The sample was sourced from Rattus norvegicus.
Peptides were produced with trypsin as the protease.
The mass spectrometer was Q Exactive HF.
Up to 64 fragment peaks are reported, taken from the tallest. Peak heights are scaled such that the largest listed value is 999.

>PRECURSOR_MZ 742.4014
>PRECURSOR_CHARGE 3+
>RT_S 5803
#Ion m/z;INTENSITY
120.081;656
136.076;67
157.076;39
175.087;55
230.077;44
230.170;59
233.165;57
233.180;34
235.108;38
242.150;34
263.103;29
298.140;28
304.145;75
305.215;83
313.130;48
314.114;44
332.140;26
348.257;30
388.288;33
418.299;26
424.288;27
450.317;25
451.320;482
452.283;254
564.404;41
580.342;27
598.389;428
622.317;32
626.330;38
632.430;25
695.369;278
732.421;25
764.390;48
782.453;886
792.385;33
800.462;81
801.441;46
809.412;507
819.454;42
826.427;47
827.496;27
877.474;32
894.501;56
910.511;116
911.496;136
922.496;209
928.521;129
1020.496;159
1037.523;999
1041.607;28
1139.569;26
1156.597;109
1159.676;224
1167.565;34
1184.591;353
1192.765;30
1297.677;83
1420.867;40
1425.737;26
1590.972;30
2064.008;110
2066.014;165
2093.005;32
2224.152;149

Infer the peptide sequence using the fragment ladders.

The precursor has m/z 742.4014 and charge 3+, which gives a neutral mass of 2224.182 Da.

Reading from the C-terminal end, the y series starts at water plus a proton (19.018):
y1 451.320: +432.302 = K(+304.21)
y2 598.389: +147.069 = F
y? 800.462: +202.073 = tentatively A + M, or D + S, order unknown
y? 928.521: +128.059 = Q
y? 1041.607: +113.086 = L/I
Taking the last y ion from MH+ leaves 1183.58 = a stretch of undetermined residues

For the b series, read from the N-terminus and start from a proton (1.007):
b1 452.283: +451.276 = F with the terminal +304.21
b2 580.342: +128.059 = Q
b3 695.369: +115.027 = D
b4 809.412: +114.043 = N
b5 922.496: +113.084 = L/I
b6 1037.523: +115.027 = D
b7 1184.591: +147.068 = F
b8 1297.677: +113.086 = L/I
b9 1425.737: +128.060 = Q
Subtract the last b ion from the whole peptide (MH+, less water): 781.44 = a stretch of undetermined residues

So far the sequence reads [+304.2071]-FQDNLDFLQ{202.073}FK[+304.2071], with masses in place of the unread parts. I and L are not distinguished.

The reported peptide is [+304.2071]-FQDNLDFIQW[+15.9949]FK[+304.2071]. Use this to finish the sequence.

- W[+15.9949]: calculated 202.074, observed 202.073
Peptide mass: 2224.181 Da (calculated).

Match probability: 90%
What each peak is: {"imm F": 120.081, "internal DN": 230.077, "internal DF-CO": 235.108, "internal IQ": 242.150, "internal DF": 263.103, "whole tag": 305.215, "a1": 424.288, "y1": 451.320, "b1": 452.283, "b2": 580.342, "y2": 598.389, "b3": 695.369, "y3-H2O": 782.453, "b4-NH3": 792.385, "y3": 800.462, "b4": 809.412, "a5": 894.501, "y4-H2O": 910.511, "y4-NH3": 911.496, "b5": 922.496, "y4": 928.521, "b6-NH3": 1020.496, "b6": 1037.523, "y5": 1041.607, "a7": 1156.597, "b7-NH3": 1167.565, "b7": 1184.591, "b8": 1297.677, "b9": 1425.737}